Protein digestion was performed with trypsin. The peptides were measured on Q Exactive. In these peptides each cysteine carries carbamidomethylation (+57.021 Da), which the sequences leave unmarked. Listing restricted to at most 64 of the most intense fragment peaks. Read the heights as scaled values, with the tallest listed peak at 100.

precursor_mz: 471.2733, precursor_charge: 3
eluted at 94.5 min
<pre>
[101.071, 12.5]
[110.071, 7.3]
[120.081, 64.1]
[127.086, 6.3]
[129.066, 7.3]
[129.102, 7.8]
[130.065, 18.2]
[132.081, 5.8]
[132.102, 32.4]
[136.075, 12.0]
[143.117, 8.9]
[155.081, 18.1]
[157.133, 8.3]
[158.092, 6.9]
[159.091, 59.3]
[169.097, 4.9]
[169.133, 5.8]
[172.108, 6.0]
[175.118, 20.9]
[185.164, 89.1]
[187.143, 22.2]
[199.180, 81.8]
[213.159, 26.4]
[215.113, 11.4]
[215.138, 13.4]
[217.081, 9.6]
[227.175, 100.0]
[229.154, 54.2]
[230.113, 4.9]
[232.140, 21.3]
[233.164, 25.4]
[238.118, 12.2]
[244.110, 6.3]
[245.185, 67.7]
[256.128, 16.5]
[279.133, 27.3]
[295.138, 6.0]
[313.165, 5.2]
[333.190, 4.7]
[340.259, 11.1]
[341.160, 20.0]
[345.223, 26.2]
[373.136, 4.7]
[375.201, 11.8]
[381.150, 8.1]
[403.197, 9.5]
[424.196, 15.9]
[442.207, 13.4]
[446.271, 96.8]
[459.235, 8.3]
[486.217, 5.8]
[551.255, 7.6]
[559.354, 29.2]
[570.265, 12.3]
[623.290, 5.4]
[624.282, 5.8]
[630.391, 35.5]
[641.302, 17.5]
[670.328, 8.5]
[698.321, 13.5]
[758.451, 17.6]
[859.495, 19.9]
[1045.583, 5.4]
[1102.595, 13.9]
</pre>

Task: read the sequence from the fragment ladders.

Converting the precursor at m/z 471.2733 (3+) to neutral mass gives 1410.798 Da.

In the y series, reading runs from the C-terminus and begins at water plus a proton (19.018):
y1 175.118: +156.100 = R
y2 232.140: +57.022 = G
y3 345.223: +113.083 = L/I
y4 446.271: +101.048 = T
y5 559.354: +113.083 = L/I
y6 630.391: +71.037 = A
y7 758.451: +128.060 = Q
y8 859.495: +101.044 = T
y9 1045.583: +186.088 = W
y10 1102.595: +57.012 = G
Between the last y ion and the whole peptide (MH+): 309.21 = a gap of unknown composition

That gives <gap 309.21>GWTQALTLGR; these steps do not settle the rest. L is written for L/I.

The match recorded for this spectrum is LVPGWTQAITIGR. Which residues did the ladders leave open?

309.21 = LVP (calculated 309.205)
The peptide's calculated mass is 1410.798 Da.

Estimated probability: 0.99
Fragment ions: 175.118 y1; 232.140 y2; 345.223 y3; 446.271 y4; 559.354 y5; 630.391 y6; 758.451 y7; 859.495 y8; 1045.583 y9; 1102.595 y10; 213.159 b2; 158.092 y1-NH3; 215.113 y2-NH3; 185.164 a2; 341.160 int(PGW); 442.207 int(PGWT); 570.265 int(PGWTQ); 641.302 int(PGWTQA); 101.071 imm Q; 159.091 imm W